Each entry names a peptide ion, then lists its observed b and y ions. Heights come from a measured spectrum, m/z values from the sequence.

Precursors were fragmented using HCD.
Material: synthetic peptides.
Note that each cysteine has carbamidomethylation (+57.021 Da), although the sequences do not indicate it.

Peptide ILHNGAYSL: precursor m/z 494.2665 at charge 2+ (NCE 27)
BEGIN PEAKS
110.071/5 (Imm-H)
132.102/67 (y(1)+)
219.134/100 (y(2)+)
227.175/3 (b(2)+)
303.672/1 (b(6)++)
364.234/13 (b(3)+)
382.197/5 (y(3)+)
385.203/2 (b(7)++)
428.719/14 (b(8)++)
478.277/6 (b(4)+)
535.299/6 (b(5)+)
606.336/61 (b(6)+)
761.358/3 (y(7)+)
769.399/76 (b(7)+)
856.431/43 (b(8)+)
874.442/5 (y(8)+)
END PEAKS

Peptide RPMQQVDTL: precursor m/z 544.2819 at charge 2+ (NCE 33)
BEGIN PEAKS
132.102/37 (y(1)+)
233.150/33 (y(2)+)
254.161/24 (b(2)+)
321.163/20 (b(5)++)
348.177/10 (y(3)+)
385.202/14 (b(3)+)
513.260/39 (b(4)+)
641.319/58 (b(5)+)
740.387/39 (b(6)+)
855.414/100 (b(7)+)
956.462/16 (b(8)+)
END PEAKS

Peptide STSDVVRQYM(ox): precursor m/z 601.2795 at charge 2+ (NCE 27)
BEGIN PEAKS
166.053/100 (y(1)+)
189.087/41 (b(2)+)
329.117/18 (y(2)+)
391.146/25 (b(4)+)
406.210/6 (y(6)++)
457.175/5 (y(3)+)
490.214/14 (b(5)+)
507.240/11 (y(8)++)
613.276/64 (y(4)+)
712.345/85 (y(5)+)
745.384/12 (b(7)+)
811.413/27 (y(6)+)
873.442/22 (b(8)+)
926.440/42 (y(7)+)
1013.472/96 (y(8)+)
1036.506/44 (b(9)+)
END PEAKS

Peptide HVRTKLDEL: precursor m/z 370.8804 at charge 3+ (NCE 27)
BEGIN PEAKS
132.102/37 (y(1)+)
237.135/8 (b(2)+)
247.645/1 (b(4)++)
311.693/6 (b(5)++)
368.235/10 (b(6)++)
425.748/67 (b(7)++)
487.287/4 (y(8)++)
490.270/100 (b(8)++)
494.283/2 (b(4)+)
622.378/4 (b(5)+)
735.462/3 (b(6)+)
850.489/2 (b(7)+)
END PEAKS

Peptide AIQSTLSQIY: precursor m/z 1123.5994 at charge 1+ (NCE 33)
BEGIN PEAKS
182.081/8 (y(1)+)
185.128/33 (b(2)+)
295.165/8 (y(2)+)
313.187/100 (b(3)+)
400.219/31 (b(4)+)
501.267/22 (b(5)+)
510.256/8 (y(4)+)
614.351/18 (b(6)+)
701.383/14 (b(7)+)
811.420/9 (y(7)+)
829.441/7 (b(8)+)
942.525/5 (b(9)+)
END PEAKS

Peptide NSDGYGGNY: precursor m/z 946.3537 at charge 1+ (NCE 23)
BEGIN PEAKS
182.081/1 (y(1)+)
202.082/7 (b(2)+)
296.124/12 (y(2)+)
317.109/5 (b(3)+)
353.146/8 (y(3)+)
374.131/31 (b(4)+)
410.167/35 (y(4)+)
537.194/100 (b(5)+)
573.230/46 (y(5)+)
594.215/43 (b(6)+)
630.252/71 (y(6)+)
651.237/43 (b(7)+)
745.279/56 (y(7)+)
765.280/99 (b(8)+)
832.311/34 (y(8)+)
END PEAKS

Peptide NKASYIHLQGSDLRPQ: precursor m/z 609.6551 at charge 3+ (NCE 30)
BEGIN PEAKS
147.076/19 (y(1)+)
243.145/24 (b(2)+)
244.129/30 (y(2)+)
314.182/19 (b(3)+)
400.230/6 (y(3)+)
401.214/3 (b(4)+)
407.714/26 (b(7)++)
450.730/3 (y(8)++)
464.256/7 (b(8)++)
507.272/4 (y(9)++)
513.314/49 (y(4)+)
528.285/6 (b(9)++)
564.278/3 (b(5)+)
575.802/33 (y(10)++)
628.341/6 (y(5)+)
632.344/10 (y(11)++)
657.826/6 (b(12)++)
677.362/14 (b(6)+)
713.875/6 (y(12)++)
714.367/6 (b(13)++)
715.373/8 (y(6)+)
757.392/46 (y(13)++)
772.395/43 (y(7)+)
792.910/100 (y(14)++)
814.421/13 (b(7)+)
856.958/3 (y(15)++)
900.453/35 (y(8)+)
927.505/2 (b(8)+)
1013.537/21 (y(9)+)
1150.596/10 (y(10)+)
END PEAKS

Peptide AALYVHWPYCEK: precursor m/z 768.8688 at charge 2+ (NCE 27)
BEGIN PEAKS
143.081/8 (b(2)+)
147.113/13 (y(1)+)
256.166/34 (b(3)+)
276.155/9 (y(2)+)
419.229/29 (b(4)+)
436.186/15 (y(3)+)
510.224/17 (y(7)++)
518.297/15 (b(5)+)
559.758/6 (y(8)++)
599.249/3 (y(4)+)
641.290/26 (y(9)++)
655.356/37 (b(6)+)
696.302/100 (y(5)+)
697.832/31 (y(10)++)
733.350/11 (y(11)++)
841.436/35 (b(7)+)
882.381/67 (y(6)+)
938.488/2 (b(8)+)
1019.440/65 (y(7)+)
1101.552/6 (b(9)+)
1118.509/25 (y(8)+)
1261.582/7 (b(10)+)
1281.572/13 (y(9)+)
1390.625/6 (b(11)+)
1394.656/2 (y(10)+)
END PEAKS

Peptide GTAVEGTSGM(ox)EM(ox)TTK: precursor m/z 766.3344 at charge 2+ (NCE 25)
BEGIN PEAKS
147.113/5 (y(1)+)
159.076/3 (b(2)+)
230.114/17 (b(3)+)
248.160/6 (y(2)+)
329.182/38 (b(4)+)
349.208/9 (y(3)+)
458.225/25 (b(5)+)
458.691/1 (y(8)++)
496.244/6 (y(4)+)
509.215/1 (y(9)++)
515.246/5 (b(6)+)
537.726/3 (y(10)++)
602.247/18 (y(11)++)
616.294/8 (b(7)+)
625.286/6 (y(5)+)
651.781/26 (y(12)++)
687.300/12 (y(13)++)
703.326/6 (b(8)+)
737.824/1 (y(14)++)
760.347/1 (b(9)+)
772.322/6 (y(6)+)
829.343/33 (y(7)+)
907.383/2 (b(10)+)
916.375/46 (y(8)+)
1017.423/26 (y(9)+)
1036.425/1 (b(11)+)
1074.444/100 (y(10)+)
1183.461/2 (b(12)+)
1203.487/90 (y(11)+)
1284.508/2 (b(13)+)
1302.555/8 (y(12)+)
1373.592/2 (y(13)+)
1385.556/1 (b(14)+)
END PEAKS

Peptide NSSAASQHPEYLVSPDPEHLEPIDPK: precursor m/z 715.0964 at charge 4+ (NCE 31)
BEGIN PEAKS
147.113/6 (y(1)+)
202.082/14 (b(2)+)
244.166/100 (y(2)+)
289.114/1 (b(3)+)
359.193/2 (y(3)+)
360.151/1 (b(4)+)
431.188/1 (b(5)+)
474.761/3 (y(8)++)
539.282/1 (y(9)++)
569.329/7 (y(5)+)
586.752/1 (b(11)++)
587.809/17 (y(10)++)
645.322/1 (y(11)++)
692.349/1 (y(18)+++)
693.849/5 (y(12)++)
698.372/3 (y(6)+)
737.365/5 (y(13)++)
738.036/1 (y(19)+++)
786.899/2 (y(14)++)
809.732/2 (y(21)+++)
811.456/3 (y(7)+)
833.411/3 (y(22)+++)
833.731/4 (b(23)+++)
857.091/3 (y(23)+++)
886.101/4 (y(24)+++)
948.515/2 (y(8)+)
1038.020/2 (y(18)++)
1077.557/1 (y(9)+)
1174.610/2 (y(10)+)
1289.637/1 (y(11)+)
1386.690/1 (y(12)+)
1473.722/1 (y(13)+)
END PEAKS

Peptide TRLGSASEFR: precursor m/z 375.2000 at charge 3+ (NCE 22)
BEGIN PEAKS
175.119/6 (y(1)+)
214.634/1 (b(4)++)
258.150/10 (b(5)++)
258.156/10 (b(2)+)
269.635/24 (y(4)++)
293.669/6 (b(6)++)
305.153/6 (y(5)++)
322.187/61 (y(2)+)
337.185/5 (b(7)++)
371.240/3 (b(3)+)
428.262/15 (b(4)+)
451.230/54 (y(3)+)
515.294/45 (b(5)+)
538.262/100 (y(4)+)
586.331/46 (b(6)+)
609.299/12 (y(5)+)
673.363/7 (b(7)+)
696.331/2 (y(6)+)
END PEAKS